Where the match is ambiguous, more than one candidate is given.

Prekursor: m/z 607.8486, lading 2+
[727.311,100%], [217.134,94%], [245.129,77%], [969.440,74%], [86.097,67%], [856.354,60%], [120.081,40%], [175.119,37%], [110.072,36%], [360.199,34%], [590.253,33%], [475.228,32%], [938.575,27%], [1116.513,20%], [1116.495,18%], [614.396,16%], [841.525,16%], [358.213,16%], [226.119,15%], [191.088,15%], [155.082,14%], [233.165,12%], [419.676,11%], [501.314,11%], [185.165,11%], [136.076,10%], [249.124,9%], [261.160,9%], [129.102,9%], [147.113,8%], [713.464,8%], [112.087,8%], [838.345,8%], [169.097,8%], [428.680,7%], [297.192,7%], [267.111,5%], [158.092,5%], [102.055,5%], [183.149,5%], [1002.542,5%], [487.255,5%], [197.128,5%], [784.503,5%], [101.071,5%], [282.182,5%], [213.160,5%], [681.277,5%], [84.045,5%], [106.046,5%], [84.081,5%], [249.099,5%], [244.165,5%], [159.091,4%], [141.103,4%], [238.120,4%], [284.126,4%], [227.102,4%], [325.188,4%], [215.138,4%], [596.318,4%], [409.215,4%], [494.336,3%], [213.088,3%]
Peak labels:
175.119  y1+ +R
501.314  y5+
614.396  y6+ +L
713.464  y7+ +V
784.503  y8+ +A
841.525  y9+ +G
938.575  y10+ +P
158.092  y1-NH3+
249.124  a2+
226.119  PGA internal
284.126  EPG internal
325.188  PGAV internal
84.045  imm(E-H2O)
86.097  imm(L/I)
102.055  imm(E)
112.087  imm(R-NH3)
120.081  imm(F)
ID: FEPGAVLAAIAR (0.99)
Error: +0.6 ppm | Matched intensity: 26% | Cleavages seen: 7 of 11 | Stretches of unproven order: F1-E2, A8-A11

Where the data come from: The origin of the sample is Streptomyces rimosus subsp. rimosus. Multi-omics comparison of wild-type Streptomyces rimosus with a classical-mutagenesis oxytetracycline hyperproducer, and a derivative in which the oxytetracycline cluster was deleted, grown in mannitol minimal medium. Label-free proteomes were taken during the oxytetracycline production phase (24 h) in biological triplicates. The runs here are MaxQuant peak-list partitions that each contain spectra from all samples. Conditions of this sample: material: cells. The protease here was trypsin. Data were collected on Q Exactive HF. Fragment peaks have been charge-reduced to 1+ wherever their charge could be determined.